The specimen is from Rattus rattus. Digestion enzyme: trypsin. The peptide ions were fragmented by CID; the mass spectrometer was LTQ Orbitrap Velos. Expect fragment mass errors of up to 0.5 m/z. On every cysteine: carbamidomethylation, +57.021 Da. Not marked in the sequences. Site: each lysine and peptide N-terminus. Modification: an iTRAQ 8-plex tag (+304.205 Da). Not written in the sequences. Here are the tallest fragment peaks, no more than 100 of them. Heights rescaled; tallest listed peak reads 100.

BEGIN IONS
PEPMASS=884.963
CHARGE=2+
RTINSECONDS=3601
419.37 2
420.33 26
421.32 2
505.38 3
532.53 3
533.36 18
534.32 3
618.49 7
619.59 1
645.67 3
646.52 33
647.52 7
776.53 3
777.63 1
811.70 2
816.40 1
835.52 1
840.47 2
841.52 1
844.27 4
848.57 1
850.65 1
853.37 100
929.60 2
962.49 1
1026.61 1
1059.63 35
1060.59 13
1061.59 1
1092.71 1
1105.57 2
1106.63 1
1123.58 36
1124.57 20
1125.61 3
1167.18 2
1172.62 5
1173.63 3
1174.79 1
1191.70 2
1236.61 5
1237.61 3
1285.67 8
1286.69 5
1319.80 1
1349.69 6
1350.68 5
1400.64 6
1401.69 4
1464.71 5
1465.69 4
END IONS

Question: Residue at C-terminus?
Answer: R (arginine).

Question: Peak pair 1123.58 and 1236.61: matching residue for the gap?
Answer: The residue mass of leucine or isoleucine (L/I) is 113.08, which matches the gap of 113.03.

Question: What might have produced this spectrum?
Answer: {"DLLPGEYVQM(+15.99)AGR": "high, 99%"}

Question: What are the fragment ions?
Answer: 1123.58: y10 | 646.52: b3 | 420.33: b1 | 1124.57: y10 isotope | 533.36: b2 | 618.49: a3 | 647.52: b3 isotope | 1349.69: y12 | 1350.68: y12 isotope | 1236.61: y11 | 1237.61: y11 isotope | 505.38: a2 | 534.32: b2 isotope | 840.47: y7 | 421.32: b1 isotope | 929.60: b6 | 1105.57: y10-18 | 1191.70: b8 | 1092.71: b7 | 841.52: y7 isotope | 1319.80: b9